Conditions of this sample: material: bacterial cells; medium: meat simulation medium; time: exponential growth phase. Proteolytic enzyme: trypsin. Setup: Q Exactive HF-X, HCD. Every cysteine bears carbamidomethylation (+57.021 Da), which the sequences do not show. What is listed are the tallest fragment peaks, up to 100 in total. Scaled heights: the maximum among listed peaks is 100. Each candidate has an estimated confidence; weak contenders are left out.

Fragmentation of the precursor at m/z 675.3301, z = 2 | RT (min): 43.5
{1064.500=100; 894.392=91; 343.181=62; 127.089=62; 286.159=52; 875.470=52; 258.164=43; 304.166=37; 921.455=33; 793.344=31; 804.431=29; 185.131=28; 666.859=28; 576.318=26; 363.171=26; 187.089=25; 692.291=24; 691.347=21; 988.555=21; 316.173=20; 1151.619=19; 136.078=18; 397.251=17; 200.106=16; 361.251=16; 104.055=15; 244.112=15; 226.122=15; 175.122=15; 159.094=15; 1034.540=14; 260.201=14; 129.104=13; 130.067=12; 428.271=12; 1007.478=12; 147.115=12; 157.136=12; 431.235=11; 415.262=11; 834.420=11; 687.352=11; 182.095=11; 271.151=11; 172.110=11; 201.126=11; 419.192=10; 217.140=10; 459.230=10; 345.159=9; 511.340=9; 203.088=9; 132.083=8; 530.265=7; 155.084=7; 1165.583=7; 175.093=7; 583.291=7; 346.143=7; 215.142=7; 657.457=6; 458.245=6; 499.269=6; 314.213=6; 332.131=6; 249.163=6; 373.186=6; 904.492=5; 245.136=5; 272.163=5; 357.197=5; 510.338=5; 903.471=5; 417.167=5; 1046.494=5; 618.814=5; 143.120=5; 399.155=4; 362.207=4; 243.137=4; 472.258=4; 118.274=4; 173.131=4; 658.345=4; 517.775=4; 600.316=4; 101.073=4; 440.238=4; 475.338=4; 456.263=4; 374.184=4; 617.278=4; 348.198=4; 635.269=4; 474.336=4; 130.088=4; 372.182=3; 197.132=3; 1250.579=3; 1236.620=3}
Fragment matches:
| m/z | ion |
|---|---|
| 175.122 | y1+ +R |
| 304.166 | y2+ +E |
| 419.192 | y3+ +D |
| 635.269 | y5+ +TD |
| 692.291 | y6+ +G |
| 793.344 | y7+ +T |
| 894.392 | y8+ +T |
| 1007.478 | y9+ +I |
| 1064.500 | y10+ +G |
| 1250.579 | y11+ +W |
| 286.159 | b2+ +VW |
| 343.181 | b3+ +G |
| 456.263 | b4+ +I |
| 1046.494 | b10+ |
| 617.278 | y11-NH3++ |
| 258.164 | a2+ |
| 428.271 | a4+ |
| 272.163 | internal GIT |
| 357.197 | internal WGI |
| 458.245 | internal WGIT |
| 159.094 | immonium W |
What it could be:
  VWGITTGTDDER	99%
Modified residues: none; Formula: C57H88N16O22; Precursor error: +14.6 ppm; Share of listed intensity explained: 37%; Bonds covered: 10 of 11; Precursor neutral mass: 1348.646 Da
Apparently also in the isolation window: IAMLSFSTHGSAK, charge 2, m/z 675.36; its peaks: y1+ 147.115, b2+ 185.131, b3+ 316.173, y4+ 362.207, y5+ 499.269, y6+ 600.316, y7+ 687.352, y8+ 834.420, y9+ 921.455, y10+ 1034.540, y11+ 1165.583, y12+ 1236.620